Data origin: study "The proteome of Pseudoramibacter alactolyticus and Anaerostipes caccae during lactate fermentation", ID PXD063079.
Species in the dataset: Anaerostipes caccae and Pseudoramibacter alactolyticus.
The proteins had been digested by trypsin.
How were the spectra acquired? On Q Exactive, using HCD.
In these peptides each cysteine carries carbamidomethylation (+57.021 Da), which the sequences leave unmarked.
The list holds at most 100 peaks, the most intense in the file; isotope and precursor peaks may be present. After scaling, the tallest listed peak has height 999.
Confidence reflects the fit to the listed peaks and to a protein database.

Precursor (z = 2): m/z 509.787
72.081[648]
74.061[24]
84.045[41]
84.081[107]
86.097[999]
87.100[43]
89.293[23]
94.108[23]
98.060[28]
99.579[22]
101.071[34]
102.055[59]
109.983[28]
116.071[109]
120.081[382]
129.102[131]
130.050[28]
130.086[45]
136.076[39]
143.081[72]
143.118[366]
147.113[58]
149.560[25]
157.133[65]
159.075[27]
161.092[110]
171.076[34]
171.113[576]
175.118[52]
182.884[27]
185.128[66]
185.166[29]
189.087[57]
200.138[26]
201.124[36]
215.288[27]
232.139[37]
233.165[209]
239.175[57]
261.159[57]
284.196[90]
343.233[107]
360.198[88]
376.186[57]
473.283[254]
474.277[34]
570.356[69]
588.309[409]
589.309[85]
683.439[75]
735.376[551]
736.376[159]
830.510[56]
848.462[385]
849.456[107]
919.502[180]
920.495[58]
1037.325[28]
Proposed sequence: VALFDLQGR, almost certain
Explained intensity: 77%
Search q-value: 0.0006
Protein: Putative ribulokinase (HMP0721_1691, E6MHY6)
Peak labels: y1 at 175.118, y2 at 232.139, y3 at 360.198, y4 at 473.283, y5 at 588.309, y6 at 735.376, y7 at 848.462, y8 at 919.502, b2 at 171.113, b3 at 284.196, a2 at 143.118, int AL-CO at 157.133, int AL at 185.128, int LF-CO at 233.165, int LF at 261.159, int LFD at 376.186, immonium V at 72.081, immonium Q-NH3 at 84.045, immonium L/I at 86.097, immonium Q at 101.071, immonium F at 120.081, immonium L/I+i at 87.100, y5+i at 589.309, y6+i at 736.376